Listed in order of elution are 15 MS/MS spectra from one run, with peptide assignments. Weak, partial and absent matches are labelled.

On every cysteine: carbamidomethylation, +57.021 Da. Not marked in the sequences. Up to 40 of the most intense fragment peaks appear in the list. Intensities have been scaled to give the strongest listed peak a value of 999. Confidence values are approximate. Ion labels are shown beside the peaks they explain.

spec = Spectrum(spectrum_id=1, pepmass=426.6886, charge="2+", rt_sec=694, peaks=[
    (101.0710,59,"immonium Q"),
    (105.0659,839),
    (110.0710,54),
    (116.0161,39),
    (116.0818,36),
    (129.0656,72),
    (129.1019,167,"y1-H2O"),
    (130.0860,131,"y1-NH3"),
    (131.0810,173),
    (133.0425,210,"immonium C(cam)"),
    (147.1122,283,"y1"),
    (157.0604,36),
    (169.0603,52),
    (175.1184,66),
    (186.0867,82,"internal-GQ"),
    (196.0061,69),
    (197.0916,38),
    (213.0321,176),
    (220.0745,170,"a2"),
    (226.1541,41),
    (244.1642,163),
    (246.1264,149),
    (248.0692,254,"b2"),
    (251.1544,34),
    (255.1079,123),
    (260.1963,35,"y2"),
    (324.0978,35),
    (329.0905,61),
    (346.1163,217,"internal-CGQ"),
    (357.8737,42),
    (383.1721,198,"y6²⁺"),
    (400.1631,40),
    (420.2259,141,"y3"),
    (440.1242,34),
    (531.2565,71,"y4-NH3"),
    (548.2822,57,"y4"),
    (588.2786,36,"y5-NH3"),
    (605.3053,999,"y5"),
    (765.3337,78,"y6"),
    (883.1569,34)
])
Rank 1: SCGQCIK
ID confidence: 98%
Theoretical neutral mass: 851.3630 Da | Error: -0.4 ppm | Cleavages seen: 6 of 6

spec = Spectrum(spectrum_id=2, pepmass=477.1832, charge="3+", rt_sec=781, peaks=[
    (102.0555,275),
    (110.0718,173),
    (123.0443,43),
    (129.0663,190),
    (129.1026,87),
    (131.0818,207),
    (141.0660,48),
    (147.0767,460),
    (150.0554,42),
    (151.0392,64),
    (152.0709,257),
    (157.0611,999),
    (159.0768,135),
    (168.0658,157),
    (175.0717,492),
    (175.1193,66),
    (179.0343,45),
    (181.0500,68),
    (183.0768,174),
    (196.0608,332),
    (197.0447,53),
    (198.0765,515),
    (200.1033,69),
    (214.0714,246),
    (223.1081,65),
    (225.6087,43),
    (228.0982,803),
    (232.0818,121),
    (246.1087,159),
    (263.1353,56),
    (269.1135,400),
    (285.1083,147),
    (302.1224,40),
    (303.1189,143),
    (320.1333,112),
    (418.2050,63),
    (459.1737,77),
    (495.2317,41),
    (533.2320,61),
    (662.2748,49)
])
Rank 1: no reliable match

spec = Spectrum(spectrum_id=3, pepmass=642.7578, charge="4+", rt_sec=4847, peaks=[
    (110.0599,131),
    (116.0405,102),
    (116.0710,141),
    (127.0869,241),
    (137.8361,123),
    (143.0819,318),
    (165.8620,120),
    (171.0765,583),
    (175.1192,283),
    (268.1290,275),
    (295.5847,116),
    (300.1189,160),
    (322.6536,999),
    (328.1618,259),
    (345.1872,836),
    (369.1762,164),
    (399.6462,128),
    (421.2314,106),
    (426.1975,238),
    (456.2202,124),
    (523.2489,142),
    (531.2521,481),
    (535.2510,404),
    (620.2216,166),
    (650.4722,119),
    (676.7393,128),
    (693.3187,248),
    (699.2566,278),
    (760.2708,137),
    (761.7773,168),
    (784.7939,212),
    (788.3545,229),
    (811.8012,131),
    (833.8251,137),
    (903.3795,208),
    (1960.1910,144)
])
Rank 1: unassigned

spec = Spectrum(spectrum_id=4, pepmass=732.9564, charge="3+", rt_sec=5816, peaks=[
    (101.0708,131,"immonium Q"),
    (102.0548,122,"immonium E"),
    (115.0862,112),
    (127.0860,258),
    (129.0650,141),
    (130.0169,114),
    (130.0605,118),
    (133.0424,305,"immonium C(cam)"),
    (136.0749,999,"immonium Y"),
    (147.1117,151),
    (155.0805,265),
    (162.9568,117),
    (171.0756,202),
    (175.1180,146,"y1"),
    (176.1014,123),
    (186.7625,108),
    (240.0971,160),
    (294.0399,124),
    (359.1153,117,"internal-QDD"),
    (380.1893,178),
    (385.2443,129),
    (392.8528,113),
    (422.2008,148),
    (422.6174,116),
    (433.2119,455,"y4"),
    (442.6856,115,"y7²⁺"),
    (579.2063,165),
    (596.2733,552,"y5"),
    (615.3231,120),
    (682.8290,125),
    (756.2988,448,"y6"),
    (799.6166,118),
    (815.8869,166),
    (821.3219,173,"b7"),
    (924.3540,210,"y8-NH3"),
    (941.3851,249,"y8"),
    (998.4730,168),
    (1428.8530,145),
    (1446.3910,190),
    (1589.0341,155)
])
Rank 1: LGYEQDDSSCTGQCYGNSR
ID confidence: 90%
Theoretical neutral mass: 2195.8484 Da | Error: -0.5 ppm | Cleavages seen: 7 of 18

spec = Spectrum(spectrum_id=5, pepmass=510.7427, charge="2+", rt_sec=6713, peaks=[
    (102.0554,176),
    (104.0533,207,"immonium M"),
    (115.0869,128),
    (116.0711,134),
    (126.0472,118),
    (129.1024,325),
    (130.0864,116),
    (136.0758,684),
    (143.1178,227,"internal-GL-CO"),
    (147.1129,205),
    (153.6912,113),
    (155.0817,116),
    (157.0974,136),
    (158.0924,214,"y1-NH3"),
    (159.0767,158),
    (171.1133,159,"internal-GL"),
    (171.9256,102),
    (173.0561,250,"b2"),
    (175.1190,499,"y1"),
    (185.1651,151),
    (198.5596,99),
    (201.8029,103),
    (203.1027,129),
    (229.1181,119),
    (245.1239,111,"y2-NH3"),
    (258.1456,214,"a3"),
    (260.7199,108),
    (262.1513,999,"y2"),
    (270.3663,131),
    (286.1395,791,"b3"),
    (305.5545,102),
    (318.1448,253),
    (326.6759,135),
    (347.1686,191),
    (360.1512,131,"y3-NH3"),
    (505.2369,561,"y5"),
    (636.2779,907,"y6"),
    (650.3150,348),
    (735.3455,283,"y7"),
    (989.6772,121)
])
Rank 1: DGLVMGADSR
ID confidence: 95%
Theoretical neutral mass: 1019.4706 Da | Error: +0.2 ppm | Cleavages seen: 6 of 9

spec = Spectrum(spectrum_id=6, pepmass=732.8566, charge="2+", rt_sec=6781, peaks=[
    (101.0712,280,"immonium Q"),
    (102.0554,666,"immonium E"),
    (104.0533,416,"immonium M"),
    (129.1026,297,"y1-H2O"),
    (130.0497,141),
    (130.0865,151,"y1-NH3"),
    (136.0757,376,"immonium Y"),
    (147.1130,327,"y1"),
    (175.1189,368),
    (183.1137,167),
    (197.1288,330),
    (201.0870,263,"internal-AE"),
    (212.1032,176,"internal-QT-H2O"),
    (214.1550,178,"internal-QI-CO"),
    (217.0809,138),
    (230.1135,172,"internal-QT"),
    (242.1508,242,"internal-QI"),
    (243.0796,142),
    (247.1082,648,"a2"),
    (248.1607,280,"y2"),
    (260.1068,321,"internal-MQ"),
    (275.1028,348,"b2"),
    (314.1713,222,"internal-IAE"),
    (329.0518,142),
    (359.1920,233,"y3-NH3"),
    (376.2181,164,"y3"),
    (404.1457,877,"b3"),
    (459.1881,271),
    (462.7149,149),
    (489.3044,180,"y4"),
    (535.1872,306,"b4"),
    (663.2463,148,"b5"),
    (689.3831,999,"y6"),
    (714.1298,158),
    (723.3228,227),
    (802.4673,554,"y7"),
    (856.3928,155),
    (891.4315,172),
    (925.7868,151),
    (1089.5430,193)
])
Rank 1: (pyro)-QYEMQIAELQTK
ID confidence: 99%
Theoretical neutral mass: 1463.6966 Da | Error: +1.4 ppm | Cleavages seen: 9 of 11

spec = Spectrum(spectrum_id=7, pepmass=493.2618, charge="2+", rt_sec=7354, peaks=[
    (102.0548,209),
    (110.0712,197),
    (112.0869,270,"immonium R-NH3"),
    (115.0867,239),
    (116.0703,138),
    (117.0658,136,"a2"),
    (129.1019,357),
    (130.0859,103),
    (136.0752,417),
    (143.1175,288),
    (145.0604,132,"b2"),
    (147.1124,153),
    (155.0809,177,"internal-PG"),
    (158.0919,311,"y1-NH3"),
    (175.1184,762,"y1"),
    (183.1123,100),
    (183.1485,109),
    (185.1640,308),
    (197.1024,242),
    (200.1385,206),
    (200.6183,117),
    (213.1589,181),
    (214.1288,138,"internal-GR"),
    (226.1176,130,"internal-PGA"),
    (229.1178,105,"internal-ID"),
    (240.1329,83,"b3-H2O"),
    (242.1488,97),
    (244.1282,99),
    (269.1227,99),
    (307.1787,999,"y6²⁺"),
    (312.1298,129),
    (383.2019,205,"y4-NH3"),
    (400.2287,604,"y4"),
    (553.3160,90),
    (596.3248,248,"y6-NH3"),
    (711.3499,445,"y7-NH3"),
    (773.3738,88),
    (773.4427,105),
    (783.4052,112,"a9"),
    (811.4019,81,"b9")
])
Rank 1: SGIDGRPGAR
ID confidence: 80%

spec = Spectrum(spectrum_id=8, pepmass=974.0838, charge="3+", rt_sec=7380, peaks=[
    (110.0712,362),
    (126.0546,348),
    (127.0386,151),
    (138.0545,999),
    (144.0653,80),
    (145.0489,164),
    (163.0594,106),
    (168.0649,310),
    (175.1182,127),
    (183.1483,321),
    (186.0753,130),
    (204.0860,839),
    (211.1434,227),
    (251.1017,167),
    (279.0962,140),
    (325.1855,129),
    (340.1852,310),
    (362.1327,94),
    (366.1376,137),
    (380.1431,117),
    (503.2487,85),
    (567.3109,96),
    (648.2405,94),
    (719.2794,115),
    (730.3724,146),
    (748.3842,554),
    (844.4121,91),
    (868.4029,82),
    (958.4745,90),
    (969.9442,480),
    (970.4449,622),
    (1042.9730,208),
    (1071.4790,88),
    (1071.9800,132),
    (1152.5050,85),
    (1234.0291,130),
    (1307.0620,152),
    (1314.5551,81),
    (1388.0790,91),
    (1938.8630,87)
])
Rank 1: unassigned

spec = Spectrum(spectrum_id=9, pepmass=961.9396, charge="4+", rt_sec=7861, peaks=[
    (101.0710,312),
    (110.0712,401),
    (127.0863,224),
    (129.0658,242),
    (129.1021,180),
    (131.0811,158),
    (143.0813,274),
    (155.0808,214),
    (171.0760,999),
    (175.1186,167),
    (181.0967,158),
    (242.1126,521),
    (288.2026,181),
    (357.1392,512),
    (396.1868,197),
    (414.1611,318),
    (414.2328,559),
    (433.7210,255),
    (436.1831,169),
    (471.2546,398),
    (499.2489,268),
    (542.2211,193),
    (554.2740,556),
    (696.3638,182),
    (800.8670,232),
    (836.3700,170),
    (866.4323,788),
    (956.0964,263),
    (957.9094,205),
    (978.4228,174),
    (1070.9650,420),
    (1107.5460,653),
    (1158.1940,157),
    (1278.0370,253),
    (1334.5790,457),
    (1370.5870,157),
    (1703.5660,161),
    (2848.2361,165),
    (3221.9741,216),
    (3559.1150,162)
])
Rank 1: unknown

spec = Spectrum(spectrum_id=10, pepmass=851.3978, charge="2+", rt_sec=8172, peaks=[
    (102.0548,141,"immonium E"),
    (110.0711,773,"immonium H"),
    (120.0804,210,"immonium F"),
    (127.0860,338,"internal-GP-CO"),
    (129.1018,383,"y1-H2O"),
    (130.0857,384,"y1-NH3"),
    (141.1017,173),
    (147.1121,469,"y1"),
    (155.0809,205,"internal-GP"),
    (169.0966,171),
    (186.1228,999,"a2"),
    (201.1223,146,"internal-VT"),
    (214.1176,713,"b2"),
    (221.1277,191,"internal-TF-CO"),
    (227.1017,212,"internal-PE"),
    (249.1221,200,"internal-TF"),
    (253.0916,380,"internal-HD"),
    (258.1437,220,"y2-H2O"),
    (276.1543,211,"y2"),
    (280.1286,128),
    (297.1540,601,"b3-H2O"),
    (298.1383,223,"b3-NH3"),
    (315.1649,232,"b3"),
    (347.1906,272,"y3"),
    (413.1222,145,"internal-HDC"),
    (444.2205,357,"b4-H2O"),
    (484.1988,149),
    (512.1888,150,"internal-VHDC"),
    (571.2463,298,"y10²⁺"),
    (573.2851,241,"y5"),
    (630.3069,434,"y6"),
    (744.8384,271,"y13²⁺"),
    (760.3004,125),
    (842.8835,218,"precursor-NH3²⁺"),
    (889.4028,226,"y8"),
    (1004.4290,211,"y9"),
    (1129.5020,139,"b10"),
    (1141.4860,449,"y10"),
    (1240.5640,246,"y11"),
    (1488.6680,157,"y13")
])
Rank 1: NVTFVHDCVGPEAEK
ID confidence: 99%
Theoretical neutral mass: 1700.7828 Da | Error: -1.0 ppm | Cleavages seen: 11 of 14

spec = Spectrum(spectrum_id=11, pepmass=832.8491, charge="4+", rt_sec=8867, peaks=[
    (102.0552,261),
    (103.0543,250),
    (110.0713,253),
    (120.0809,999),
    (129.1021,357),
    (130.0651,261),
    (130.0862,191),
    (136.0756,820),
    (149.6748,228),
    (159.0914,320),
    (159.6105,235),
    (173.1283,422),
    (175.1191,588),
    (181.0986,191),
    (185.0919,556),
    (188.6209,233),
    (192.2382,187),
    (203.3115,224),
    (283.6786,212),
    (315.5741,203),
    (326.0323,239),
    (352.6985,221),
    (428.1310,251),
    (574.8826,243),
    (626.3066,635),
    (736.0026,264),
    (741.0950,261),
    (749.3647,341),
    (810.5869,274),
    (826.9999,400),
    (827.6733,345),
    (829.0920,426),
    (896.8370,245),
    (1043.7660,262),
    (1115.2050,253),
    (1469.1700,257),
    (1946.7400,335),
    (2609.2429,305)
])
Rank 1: no confident match

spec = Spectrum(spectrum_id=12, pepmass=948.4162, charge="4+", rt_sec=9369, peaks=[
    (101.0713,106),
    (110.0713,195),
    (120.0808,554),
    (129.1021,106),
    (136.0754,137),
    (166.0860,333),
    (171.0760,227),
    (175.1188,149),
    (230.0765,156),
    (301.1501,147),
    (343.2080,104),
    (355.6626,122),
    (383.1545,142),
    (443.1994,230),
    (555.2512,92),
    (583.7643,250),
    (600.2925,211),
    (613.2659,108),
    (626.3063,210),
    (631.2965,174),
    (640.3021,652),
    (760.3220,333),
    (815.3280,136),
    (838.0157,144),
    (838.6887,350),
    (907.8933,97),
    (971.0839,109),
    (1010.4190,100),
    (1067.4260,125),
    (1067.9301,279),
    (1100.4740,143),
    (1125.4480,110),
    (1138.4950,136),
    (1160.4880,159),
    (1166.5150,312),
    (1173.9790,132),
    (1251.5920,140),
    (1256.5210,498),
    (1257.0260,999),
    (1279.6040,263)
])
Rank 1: unassigned

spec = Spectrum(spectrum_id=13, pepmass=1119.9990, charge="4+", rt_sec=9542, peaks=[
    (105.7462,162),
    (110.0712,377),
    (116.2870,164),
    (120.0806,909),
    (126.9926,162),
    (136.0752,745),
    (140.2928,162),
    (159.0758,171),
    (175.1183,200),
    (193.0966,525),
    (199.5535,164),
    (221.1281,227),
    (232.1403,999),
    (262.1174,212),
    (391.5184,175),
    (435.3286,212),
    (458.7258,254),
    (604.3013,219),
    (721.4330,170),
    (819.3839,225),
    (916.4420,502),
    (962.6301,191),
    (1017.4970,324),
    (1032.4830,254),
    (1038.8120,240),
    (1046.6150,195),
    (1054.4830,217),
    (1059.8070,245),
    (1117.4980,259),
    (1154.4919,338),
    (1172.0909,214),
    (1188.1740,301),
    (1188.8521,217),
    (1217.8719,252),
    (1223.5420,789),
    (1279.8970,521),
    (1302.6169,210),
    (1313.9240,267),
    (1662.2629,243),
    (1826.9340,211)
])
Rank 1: none found

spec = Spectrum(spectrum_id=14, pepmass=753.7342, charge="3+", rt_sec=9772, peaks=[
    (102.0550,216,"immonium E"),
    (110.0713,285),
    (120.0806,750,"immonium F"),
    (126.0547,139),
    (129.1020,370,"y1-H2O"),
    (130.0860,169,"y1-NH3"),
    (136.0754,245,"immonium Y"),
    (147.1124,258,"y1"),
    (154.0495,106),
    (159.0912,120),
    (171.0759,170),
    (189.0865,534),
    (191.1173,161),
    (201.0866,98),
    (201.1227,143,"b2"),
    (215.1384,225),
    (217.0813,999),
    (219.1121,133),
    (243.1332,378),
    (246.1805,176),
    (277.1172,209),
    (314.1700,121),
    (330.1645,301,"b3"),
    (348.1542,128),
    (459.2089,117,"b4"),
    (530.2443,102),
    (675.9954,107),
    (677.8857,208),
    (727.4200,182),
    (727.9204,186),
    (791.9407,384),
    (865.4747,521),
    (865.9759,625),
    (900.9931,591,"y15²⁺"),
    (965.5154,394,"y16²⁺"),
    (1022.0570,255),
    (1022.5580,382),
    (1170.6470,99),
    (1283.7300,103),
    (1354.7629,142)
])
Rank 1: TVEELSSFLERPYFSTLIK
ID confidence: 60%

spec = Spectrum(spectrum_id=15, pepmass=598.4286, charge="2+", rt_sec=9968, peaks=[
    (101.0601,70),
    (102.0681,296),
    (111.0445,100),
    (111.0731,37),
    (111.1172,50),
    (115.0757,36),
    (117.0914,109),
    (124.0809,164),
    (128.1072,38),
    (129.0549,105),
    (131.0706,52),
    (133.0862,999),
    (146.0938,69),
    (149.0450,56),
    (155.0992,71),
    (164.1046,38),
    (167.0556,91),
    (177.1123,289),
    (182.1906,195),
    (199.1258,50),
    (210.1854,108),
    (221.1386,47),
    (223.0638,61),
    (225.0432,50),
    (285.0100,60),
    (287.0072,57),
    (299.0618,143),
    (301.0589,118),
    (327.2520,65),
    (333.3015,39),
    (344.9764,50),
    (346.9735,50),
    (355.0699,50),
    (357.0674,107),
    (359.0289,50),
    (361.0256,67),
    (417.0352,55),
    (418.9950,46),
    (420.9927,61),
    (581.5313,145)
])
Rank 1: not identified

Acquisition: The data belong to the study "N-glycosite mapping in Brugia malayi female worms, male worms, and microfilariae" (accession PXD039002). Taxonomy: Brugia malayi. Conditions of this sample: material: whole worms; time: adult male; treatment: PNGase F deglycosylation in 18O water; extract: total tryptic peptides (no enrichment). The proteins had been digested by trypsin. Source instrument: Q Exactive.